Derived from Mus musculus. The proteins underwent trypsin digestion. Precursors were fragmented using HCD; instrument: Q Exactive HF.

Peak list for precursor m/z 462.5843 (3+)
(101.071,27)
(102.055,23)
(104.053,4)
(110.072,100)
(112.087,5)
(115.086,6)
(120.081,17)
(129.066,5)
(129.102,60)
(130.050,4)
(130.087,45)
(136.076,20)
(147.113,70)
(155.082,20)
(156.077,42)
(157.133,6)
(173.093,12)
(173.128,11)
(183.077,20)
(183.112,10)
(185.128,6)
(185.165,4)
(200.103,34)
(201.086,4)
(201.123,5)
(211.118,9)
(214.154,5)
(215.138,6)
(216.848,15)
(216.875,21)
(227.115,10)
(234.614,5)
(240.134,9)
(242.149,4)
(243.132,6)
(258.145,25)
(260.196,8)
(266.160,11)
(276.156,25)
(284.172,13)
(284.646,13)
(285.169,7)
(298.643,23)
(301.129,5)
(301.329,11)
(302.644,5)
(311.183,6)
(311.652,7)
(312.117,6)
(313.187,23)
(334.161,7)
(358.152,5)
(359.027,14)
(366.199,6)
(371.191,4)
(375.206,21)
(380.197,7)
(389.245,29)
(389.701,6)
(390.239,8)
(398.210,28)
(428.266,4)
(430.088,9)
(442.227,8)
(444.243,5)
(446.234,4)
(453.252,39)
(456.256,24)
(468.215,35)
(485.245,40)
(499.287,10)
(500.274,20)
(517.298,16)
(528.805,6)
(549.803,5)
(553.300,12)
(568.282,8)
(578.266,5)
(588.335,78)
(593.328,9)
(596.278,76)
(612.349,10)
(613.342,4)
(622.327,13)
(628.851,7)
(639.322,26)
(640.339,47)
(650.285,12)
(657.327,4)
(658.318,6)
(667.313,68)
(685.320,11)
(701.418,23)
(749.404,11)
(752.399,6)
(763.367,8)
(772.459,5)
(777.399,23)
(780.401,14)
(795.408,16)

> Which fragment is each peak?
101.071: imm. Q; 102.055: a1; 112.087: imm. R-NH3; 129.102: y1-H2O; 130.087: y1-NH3; 147.113: y1; 173.093: a2; 183.077: b2-H2O; 201.086: b2; 234.614: b4-H2O 2+; 258.145: y2-H2O; 276.156: y2; 298.643: b5-H2O 2+; 312.117: b3-H2O; 313.187: int QAL; 334.161: b6-H2O 2+; 371.191: int QLE; 389.245: y3; 442.227: int AQLE; 468.215: b4-H2O; 485.245: int AERQ; 499.287: y4-H2O; 500.274: y4-NH3; 517.298: y4; 528.805: y9 2+; 588.335: y5; 593.328: y10 2+; 596.278: b5-H2O; 628.851: y11 2+; 657.327: a6; 667.313: b6-H2O; 685.320: b6; 701.418: y6; 772.459: y7; 780.401: b7-H2O

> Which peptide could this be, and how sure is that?
EAERQALAQLEK
Assignment confidence: 99%
Also possible: none close

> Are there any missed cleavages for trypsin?
The peptide has 1, after R4.